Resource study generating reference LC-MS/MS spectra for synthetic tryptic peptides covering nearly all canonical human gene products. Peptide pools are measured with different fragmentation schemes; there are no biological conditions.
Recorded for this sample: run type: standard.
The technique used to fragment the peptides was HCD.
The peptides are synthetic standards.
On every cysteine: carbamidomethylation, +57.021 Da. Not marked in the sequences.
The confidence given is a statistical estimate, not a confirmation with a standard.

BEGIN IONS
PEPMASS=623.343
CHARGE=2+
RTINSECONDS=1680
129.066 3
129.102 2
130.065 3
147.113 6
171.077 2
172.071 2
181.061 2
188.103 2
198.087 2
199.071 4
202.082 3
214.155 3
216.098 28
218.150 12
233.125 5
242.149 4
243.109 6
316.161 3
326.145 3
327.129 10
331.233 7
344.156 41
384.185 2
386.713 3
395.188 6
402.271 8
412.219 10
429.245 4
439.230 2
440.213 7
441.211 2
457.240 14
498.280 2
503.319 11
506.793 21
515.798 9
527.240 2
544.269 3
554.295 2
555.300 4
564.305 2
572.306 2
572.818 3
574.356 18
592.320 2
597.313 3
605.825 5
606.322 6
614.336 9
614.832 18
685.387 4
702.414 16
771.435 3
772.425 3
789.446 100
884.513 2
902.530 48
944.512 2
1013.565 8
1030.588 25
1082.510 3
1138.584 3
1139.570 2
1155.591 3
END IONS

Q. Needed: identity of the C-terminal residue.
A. Lysine, K.

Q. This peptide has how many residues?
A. Length: 12 residues.

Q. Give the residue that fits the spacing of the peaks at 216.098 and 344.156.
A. Gap: 128.058 | Match: glutamine (Q) | Residue mass: 128.059

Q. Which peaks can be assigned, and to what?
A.
y1 +K	147.11
y2 +A	218.15
y3 +L	331.23
y4 +A	402.27
y5 +T	503.32
y6 +A	574.36
y7 +Q	702.41
y8 +S	789.45
y9 +L	902.53
y10 +Q	1030.59
y10 2+	515.80
y11 2+ +N	572.82
b2 +TN	216.10
b3 +Q	344.16
b4 +L	457.24
b5 +S	544.27
y1-H2O	129.10
y7-NH3	685.39
y8-H2O	771.44
y8-NH3	772.43
y8-NH3 2+	386.71
y9-H2O	884.51
y10-NH3	1013.57
y10-H2O 2+	506.79
y11-NH3 2+	564.31
b2-H2O	198.09
b2-NH3	199.07
b3-H2O	326.15
b3-NH3	327.13
b4-H2O	439.23
b4-NH3	440.21
a2	188.10
a3	316.16
a4	429.25
prec-H2O 2+	614.34
prec-NH3 2+	614.83
int(QL-CO)	214.16
int(QL)	242.15
int(NQ)	243.11

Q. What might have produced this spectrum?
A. TNQLSQATALAK (near certain, 99%)

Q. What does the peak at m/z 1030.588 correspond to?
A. You are looking at y10 at m/z 1030.588, which corresponds to the last 10 residues (QLSQATALAK), charge 1+.

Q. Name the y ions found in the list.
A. y1, y2, y3, y4, y5, y6, y7, y8, y9, y10 and y11.